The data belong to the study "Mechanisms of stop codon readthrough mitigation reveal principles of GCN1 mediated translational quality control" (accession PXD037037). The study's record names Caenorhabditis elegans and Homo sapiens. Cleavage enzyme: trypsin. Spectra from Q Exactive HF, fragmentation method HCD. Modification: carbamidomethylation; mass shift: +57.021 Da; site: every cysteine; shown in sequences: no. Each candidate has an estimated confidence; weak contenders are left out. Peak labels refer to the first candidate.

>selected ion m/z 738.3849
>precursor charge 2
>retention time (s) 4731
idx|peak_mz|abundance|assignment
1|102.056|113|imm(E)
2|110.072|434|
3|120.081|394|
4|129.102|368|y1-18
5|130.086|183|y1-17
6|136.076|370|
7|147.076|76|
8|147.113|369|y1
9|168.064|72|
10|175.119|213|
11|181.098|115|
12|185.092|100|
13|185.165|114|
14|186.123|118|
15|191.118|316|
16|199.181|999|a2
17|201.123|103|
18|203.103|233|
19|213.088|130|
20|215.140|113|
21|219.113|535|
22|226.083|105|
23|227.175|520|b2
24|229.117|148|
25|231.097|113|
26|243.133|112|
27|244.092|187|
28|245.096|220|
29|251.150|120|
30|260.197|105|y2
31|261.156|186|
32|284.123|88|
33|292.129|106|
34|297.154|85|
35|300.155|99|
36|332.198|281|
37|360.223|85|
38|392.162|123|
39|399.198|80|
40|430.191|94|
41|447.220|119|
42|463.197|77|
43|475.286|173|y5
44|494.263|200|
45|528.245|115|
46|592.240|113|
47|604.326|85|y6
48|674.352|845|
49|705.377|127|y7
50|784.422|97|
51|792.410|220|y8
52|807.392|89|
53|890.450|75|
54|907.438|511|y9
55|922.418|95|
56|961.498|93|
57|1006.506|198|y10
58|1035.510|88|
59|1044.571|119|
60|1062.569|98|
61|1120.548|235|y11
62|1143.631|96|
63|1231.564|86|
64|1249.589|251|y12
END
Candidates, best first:
1) LLENVDSTEGSALK | confident, 99%
Formula: C62H106N16O25
Error: +2.5 ppm
Matched intensity: 36%
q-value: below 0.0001
Protein: Ribosomal RNA-processing protein 12-like conserved domain-containing protein (CELE_Y46E12BL.2, Q965N8)
Location: 198-211
Protein's organism: Caenorhabditis elegans
Measured neutral mass: 1474.755 Da
Order taken from the database: G10-A12